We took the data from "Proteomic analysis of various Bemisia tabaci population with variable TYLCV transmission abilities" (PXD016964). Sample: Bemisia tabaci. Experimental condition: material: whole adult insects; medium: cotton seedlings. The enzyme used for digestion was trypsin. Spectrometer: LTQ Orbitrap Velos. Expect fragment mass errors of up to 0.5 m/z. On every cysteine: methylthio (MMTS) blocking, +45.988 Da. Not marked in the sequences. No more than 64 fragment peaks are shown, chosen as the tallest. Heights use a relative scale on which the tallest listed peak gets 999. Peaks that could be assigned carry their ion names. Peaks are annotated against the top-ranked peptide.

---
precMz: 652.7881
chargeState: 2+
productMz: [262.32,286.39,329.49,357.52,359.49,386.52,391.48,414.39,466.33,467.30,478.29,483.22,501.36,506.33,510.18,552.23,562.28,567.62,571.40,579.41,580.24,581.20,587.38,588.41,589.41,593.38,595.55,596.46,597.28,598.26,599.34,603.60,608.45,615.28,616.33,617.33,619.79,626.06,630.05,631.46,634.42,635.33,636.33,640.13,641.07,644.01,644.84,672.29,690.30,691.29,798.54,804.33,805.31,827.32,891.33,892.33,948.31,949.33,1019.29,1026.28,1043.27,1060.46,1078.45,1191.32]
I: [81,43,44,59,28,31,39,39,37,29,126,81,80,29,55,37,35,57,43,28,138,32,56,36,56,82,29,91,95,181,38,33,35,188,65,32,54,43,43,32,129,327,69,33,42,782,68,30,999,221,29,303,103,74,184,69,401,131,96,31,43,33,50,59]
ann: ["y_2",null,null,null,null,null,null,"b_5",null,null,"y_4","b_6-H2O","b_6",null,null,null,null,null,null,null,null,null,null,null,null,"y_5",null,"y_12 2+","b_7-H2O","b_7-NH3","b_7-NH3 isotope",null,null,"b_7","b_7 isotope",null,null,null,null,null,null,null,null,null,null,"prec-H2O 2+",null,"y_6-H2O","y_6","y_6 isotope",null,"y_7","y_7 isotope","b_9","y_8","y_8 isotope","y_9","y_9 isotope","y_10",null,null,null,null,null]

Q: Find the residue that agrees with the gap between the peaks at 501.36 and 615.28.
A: Difference 113.92, in line with asparagine (N) (residue mass 114.04).

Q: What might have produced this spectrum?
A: IGDAGSNPDSESR
Posterior probability: 0.99

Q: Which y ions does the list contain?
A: y2, y4, y5, y6, y7, y8, y9, y10 and y12.